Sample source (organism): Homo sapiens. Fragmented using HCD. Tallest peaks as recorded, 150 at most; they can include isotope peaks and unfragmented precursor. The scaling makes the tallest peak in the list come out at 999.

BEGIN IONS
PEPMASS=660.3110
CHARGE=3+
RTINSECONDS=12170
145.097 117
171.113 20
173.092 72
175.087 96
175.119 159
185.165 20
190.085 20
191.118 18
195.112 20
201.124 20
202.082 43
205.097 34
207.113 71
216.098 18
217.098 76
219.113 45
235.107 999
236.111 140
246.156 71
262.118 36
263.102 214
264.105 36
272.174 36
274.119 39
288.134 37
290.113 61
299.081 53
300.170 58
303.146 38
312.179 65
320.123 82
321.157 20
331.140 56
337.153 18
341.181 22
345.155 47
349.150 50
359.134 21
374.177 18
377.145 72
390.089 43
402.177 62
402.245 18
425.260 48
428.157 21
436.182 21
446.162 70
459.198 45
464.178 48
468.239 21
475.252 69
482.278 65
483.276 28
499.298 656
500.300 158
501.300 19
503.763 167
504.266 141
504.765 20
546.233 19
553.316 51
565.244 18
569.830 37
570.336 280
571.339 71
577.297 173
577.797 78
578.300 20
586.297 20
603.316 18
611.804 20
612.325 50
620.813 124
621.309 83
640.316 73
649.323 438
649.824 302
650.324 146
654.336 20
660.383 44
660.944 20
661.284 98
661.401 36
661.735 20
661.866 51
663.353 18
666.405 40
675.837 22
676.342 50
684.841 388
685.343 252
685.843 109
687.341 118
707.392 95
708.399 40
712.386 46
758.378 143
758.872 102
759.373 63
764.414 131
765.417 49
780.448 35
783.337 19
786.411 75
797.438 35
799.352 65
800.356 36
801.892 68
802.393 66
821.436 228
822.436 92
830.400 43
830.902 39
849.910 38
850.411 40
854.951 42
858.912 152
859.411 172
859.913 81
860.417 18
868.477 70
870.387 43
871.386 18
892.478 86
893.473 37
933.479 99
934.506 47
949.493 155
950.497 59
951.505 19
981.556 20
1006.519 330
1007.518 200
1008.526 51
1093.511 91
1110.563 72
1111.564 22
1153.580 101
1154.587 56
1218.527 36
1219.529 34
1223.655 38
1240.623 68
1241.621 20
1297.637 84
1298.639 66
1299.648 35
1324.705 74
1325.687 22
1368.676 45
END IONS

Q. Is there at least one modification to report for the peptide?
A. Yes, as follows: deamidation on N1.

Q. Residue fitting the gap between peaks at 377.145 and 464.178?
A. The gap amounts to 87.033; the matching residue is serine (S) at residue mass 87.032.

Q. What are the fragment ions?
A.
ion	m/z
y1	175.12
y2	246.16
y4	402.25
y5	499.30
y6	570.34
y7	707.39
y8	764.41
y9	821.44
y10	892.48
y11	949.49
y11++	475.25
y12	1006.52
y12++	503.76
y13	1153.58
y13++	577.30
y14	1240.62
y14++	620.81
y15	1297.64
y15++	649.32
y16	1368.68
y16++	684.84
y17++	758.38
y18++	801.89
y19++	830.40
y20++	858.91
b2	263.10
b3	320.12
b4	377.15
b5	464.18
y14-H2O++	611.80
y15-H2O++	640.32
y16-H2O++	675.84
y20-H2O++	849.91
b4-H2O	359.13
b5-H2O	446.16
a2	235.11
a4	349.15
a5	436.18
VA internal	171.11
FA-CO internal	191.12
GGS internal	202.08
FG internal	205.10
AGS internal	216.10
FA internal	219.11
FGG internal	262.12
a2 isotope	236.11
b2 isotope	264.11
y5 isotope	500.30
y5 2nd isotope	501.30
y12++ isotope	504.27
y12++ 2nd isotope	504.77
y6 isotope	571.34
y13++ isotope	577.80
y13++ 2nd isotope	578.30
y15++ isotope	649.82
y15++ 2nd isotope	650.32
y16++ isotope	685.34
y16++ 2nd isotope	685.84
y7 isotope	708.40
y8 isotope	765.42
y18++ isotope	802.39
y9 isotope	822.44
y19++ isotope	830.90
y20-H2O++ isotope	850.41
y20++ isotope	859.41
y20++ 2nd isotope	859.91
y20++ 3rd isotope	860.42
y10 isotope	893.47
y11 isotope	950.50
y11 2nd isotope	951.51
y12 isotope	1007.52
y12 2nd isotope	1008.53
y13 isotope	1154.59
y14 isotope	1241.62
y15 isotope	1298.64
y15 2nd isotope	1299.65

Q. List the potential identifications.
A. N[+0.9840]FGGSFAGSFGGAGGHAPGVAR, confident

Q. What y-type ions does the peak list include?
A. y1, y2, y4, y5, y6, y7, y8, y9, y10, y11, y12, y13, y14, y15, y16, y17, y18, y19 and y20.